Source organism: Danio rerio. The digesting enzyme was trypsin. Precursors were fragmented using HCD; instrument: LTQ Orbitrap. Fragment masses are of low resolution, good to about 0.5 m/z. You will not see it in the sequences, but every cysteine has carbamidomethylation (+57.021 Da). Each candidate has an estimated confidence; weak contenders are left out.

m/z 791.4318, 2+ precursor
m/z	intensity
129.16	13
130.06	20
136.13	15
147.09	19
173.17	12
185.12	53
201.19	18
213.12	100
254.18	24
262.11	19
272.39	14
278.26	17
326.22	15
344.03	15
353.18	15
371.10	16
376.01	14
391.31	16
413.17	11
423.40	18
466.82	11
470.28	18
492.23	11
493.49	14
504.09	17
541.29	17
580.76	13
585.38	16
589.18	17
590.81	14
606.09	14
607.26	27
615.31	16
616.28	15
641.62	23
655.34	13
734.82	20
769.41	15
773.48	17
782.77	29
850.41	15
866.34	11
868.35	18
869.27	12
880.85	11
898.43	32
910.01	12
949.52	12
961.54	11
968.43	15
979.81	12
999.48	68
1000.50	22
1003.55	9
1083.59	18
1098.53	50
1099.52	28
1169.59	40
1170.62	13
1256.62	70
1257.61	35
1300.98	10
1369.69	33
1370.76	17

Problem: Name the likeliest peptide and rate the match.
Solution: VLLSAVTENTYLMK
Confidence in the match: secure, 99%
Other candidates: none found

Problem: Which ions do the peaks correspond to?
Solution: 129.16 y1-H2O, 130.06 y1-NH3, 136.13 Y immonium, 147.09 y1, 185.12 a2, 213.12 b2, 278.26 y2, 326.22 b3, 391.31 y3, 413.17 b4, 585.38 y10++, 655.34 y5, 769.41 y6, 898.43 y7, 999.48 y8, 1000.50 y8 isotope, 1098.53 y9, 1099.52 y9 isotope, 1169.59 y10, 1170.62 y10 isotope, 1256.62 y11, 1257.61 y11 isotope, 1369.69 y12, 1370.76 y12 isotope